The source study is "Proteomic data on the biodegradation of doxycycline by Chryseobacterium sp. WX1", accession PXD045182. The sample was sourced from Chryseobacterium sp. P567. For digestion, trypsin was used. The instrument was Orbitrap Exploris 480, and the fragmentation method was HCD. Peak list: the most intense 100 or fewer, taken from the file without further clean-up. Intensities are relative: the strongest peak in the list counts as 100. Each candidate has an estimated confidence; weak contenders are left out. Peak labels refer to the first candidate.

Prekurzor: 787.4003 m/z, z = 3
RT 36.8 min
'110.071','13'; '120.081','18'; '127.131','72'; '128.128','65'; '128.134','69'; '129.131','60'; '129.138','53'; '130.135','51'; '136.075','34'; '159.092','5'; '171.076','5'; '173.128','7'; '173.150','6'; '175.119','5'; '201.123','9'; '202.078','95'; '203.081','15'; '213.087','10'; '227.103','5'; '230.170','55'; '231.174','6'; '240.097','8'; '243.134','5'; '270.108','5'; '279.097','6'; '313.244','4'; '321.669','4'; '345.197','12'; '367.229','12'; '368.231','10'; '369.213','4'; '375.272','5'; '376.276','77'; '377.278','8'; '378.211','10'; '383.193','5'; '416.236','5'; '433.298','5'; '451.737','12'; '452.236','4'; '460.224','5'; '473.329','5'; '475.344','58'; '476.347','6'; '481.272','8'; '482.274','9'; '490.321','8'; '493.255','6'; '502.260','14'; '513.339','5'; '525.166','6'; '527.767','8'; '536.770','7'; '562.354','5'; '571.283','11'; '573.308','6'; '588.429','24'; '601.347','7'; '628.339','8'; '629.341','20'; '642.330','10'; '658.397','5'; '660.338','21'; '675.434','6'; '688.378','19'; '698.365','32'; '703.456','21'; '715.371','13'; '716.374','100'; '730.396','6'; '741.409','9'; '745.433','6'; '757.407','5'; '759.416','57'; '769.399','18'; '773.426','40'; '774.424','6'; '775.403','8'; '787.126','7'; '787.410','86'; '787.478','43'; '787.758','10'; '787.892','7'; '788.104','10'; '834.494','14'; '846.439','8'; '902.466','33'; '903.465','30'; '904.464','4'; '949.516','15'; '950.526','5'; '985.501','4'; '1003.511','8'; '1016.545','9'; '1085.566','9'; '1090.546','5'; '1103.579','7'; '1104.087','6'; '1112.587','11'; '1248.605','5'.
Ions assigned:
- 376.276: y1 +K[+229.1629]
- 475.344: y2 +V
- 588.429: y3 +I
- 703.456: y4 +D
- 834.494: y5 +M
- 949.516: y6 +D
- 1112.587: y7 +Y
- 345.197: b1 +[+229.1629]-N[+0.9840]
- 460.224: b2 +D
- 573.308: b3 +I
- 660.338: b4 +S
- 773.426: b5 +I
- 902.466: b6 +E
- 1003.511: b7 +T
- 1090.546: b8 +S
- 1248.605: b10 +SA
- 642.330: b4-H2O
- 985.501: b7-H2O
- 745.433: a5
- 525.166: int. YDMD
- 136.075: immonium Y
- 230.170: cleaved tag
- 127.131: reporter
- 128.128: reporter
- 128.134: reporter
- 129.131: reporter
- 129.138: reporter
- 130.135: reporter
- 231.174: cleaved tag isotope
- 377.278: y1 isotope
- 476.347: y2 isotope
- 774.424: b5 isotope
- 903.465: b6 isotope
- 904.464: b6 2nd isotope
- 950.526: y6 isotope
Plausible peptides:
#1 [+229.1629]-N[+0.9840]DISIETSSAYDMDIVK[+229.1629]: 0.99
Theoretical neutral mass: 2359.1871 Da; Mass error: -3.4 ppm; Bond coverage: 15 of 16